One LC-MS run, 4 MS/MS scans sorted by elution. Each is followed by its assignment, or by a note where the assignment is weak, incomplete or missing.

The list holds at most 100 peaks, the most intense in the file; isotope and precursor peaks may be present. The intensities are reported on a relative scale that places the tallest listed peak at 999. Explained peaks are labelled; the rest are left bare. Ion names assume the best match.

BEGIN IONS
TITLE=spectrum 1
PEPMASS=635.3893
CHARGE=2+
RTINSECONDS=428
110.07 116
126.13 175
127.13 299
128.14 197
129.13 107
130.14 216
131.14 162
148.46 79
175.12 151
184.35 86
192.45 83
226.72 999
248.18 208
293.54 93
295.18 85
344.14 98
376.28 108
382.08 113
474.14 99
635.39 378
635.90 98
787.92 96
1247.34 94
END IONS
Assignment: no peptide assigned

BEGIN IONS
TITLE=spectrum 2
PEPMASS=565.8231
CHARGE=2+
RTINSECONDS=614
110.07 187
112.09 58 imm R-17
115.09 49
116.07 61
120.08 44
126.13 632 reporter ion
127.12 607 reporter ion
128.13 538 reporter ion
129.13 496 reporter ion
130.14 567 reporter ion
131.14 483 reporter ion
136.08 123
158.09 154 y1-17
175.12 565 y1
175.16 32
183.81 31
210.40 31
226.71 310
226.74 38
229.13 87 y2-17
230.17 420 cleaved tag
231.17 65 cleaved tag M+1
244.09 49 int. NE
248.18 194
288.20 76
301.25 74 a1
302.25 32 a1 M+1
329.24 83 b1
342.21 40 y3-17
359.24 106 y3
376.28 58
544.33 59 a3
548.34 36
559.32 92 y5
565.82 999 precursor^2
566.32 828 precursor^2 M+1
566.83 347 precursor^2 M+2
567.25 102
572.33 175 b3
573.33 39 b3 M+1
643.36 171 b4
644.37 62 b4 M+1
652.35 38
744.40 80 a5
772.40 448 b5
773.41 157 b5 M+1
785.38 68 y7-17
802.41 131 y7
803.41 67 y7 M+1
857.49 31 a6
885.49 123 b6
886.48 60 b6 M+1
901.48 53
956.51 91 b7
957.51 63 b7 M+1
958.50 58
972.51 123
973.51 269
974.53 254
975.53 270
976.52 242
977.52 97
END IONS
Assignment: (tmt)-VNEAELAR
Confidence in the match: 85%
Not ruled out: -

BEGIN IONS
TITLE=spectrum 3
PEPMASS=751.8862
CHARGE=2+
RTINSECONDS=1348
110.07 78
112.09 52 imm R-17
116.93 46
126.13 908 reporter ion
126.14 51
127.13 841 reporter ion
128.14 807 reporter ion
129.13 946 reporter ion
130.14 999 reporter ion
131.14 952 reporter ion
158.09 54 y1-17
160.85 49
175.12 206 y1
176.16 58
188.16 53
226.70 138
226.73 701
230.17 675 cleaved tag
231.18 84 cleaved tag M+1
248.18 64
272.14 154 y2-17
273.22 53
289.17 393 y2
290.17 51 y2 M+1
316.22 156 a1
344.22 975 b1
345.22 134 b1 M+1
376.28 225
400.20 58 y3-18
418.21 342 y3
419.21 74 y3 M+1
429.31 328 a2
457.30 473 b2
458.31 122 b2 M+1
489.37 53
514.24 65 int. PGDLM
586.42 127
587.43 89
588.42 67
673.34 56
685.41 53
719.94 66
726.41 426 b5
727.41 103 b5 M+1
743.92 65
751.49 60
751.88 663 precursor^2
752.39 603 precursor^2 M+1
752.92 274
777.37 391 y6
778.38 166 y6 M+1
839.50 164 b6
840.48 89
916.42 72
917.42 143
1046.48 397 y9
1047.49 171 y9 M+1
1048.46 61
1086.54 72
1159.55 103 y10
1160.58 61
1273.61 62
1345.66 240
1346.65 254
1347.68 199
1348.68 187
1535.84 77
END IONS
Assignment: (tmt)-NLPGDLMDENR
Confidence in the match: 98%
Not ruled out: -

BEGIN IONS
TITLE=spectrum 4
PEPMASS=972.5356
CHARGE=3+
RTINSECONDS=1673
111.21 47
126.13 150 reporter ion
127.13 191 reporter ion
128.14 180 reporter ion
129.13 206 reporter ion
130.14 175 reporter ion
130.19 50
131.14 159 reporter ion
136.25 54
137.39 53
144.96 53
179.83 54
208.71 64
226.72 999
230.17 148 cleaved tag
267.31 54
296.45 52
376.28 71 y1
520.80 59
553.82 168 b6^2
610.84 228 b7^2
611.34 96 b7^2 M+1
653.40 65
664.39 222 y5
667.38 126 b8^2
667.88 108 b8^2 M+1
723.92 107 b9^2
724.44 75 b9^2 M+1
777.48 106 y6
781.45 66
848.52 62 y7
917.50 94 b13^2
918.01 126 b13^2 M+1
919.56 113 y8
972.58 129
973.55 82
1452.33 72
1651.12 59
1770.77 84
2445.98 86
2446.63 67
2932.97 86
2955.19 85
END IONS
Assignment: (tmt)-K(tmt)SESTDNLLNSADYAALGGSSK(tmt)
Confidence in the match: 90%
Not ruled out: -

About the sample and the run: Organism: Arabidopsis thaliana. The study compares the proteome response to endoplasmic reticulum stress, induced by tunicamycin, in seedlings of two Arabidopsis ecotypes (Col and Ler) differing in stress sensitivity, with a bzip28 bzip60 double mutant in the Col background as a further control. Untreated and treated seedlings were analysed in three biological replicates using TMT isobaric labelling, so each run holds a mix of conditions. The protease used was trypsin. Instrument: Q Exactive; fragmentation: HCD.